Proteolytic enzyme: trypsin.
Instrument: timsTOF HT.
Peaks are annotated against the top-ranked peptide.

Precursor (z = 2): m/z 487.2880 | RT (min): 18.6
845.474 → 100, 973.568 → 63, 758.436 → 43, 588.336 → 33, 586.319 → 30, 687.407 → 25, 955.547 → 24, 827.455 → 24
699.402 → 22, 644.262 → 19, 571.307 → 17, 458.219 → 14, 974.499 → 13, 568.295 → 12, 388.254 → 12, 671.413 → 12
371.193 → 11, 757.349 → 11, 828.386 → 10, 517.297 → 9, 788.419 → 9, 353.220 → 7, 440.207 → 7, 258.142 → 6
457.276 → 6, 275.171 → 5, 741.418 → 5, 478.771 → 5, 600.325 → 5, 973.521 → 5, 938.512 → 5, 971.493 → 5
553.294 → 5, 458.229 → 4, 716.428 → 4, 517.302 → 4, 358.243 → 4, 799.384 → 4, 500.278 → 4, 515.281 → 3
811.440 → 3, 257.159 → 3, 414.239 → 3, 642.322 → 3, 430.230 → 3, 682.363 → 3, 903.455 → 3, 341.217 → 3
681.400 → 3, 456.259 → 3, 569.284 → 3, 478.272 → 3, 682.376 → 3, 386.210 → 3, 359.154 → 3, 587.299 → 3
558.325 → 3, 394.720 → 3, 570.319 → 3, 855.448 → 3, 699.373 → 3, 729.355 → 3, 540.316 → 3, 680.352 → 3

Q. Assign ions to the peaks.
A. 845.474 -> y8; 973.568 -> p; 758.436 -> y7; 588.336 -> y5; 586.319 -> b6; 687.407 -> y6; 827.455 -> b8; 699.402 -> b7; 571.307 -> y5-NH3; 388.254 -> y3; 671.413 -> a7; 371.193 -> int(EIQ); 517.297 -> y4; 258.142 -> y2-NH3; 457.276 -> b5; 275.171 -> y2; 741.418 -> y7-NH3; 478.771 -> p-NH3++; 500.278 -> y4-NH3; 257.159 -> y2-H2O; 414.239 -> b8++; 681.400 -> b7-H2O; 569.284 -> b6-NH3; 682.376 -> b7-NH3; 558.325 -> a6; 570.319 -> y5-H2O

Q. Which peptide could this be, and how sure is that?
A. KSAVAEIQK (confidence 99%)

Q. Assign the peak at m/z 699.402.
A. The signal at m/z 699.402 corresponds to b7, namely the first 7 residues (KSAVAEI), charge 1+.

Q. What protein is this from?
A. Tetratricopeptide repeat protein (D1631_17585, A0A3M7TKP4), residues 111 to 119 (not unique: other genes encoding it, 1).

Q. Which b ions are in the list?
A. b5, b6, b7 and b8.

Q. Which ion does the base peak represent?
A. m/z 845.474 is identified as y8, representing the last 8 residues (SAVAEIQK), charge 1+.